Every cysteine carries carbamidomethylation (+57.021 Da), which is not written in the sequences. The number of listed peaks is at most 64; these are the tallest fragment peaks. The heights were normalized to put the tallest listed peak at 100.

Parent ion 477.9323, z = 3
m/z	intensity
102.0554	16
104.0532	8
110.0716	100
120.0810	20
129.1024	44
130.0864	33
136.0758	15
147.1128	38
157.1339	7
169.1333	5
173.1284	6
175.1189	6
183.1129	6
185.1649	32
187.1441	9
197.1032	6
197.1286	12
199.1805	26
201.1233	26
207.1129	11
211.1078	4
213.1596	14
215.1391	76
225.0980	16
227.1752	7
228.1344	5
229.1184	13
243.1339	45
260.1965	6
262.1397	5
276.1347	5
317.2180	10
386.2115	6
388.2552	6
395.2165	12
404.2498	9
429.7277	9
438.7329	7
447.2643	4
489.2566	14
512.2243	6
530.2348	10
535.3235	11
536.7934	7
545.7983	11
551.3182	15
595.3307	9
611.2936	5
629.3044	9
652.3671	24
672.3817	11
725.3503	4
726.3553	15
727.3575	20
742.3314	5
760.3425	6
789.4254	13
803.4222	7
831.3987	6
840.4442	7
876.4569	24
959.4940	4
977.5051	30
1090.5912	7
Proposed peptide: LEVLTSHTFSGLK
Est. probability: 0.99
Other contenders: none found
PTMs: none
Molecular formula: C65H106N16O20
Theoretical neutral mass: 1430.7769 Da
Backbone bonds with an ion: 11 of 12
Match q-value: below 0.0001
Species: Dicentrarchus labrax
Observed mass: 1430.775 Da
Residues whose order the peaks leave open: L1-E2
Fragment assignments: 147.1128 -> y1+, 260.1965 -> y2+, 317.2180 -> y3+, 404.2498 -> y4+, 551.3182 -> y5+, 652.3671 -> y6+, 789.4254 -> y7+, 395.2165 -> y7++, 876.4569 -> y8+, 438.7329 -> y8++, 977.5051 -> y9+, 489.2566 -> y9++, 1090.5912 -> y10+, 545.7983 -> y10++, 595.3307 -> y11++, 243.1339 -> b2+, 129.1024 -> y1-H2O+, 130.0864 -> y1-NH3+, 386.2115 -> y7-H2O++, 429.7277 -> y8-H2O++, 959.4940 -> y9-H2O+, 536.7934 -> y10-H2O++, 215.1391 -> a2+, 185.1649 -> internal-VL-CO, 201.1233 -> internal-EV-CO, 211.1078 -> internal-EV-H2O, 213.1596 -> internal-VL, 229.1184 -> internal-EV, 102.0554 -> E immonium, 110.0716 -> H immonium, 120.0810 -> F immonium
Another precursor seems to contribute: HSFSAVMHFAGLK (3+, m/z 477.91): 225.0980 -> b2+, 388.2552 -> y4+, 530.2348 -> b5+, 535.3235 -> y5+, 629.3044 -> b6+, 672.3817 -> y6+, 760.3425 -> b7+, 803.4222 -> y7+

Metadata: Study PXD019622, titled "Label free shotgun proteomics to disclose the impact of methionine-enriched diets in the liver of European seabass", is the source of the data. Species: Dicentrarchus labrax. Proteins were proteolysed with trypsin. The measurements were made on Q Exactive.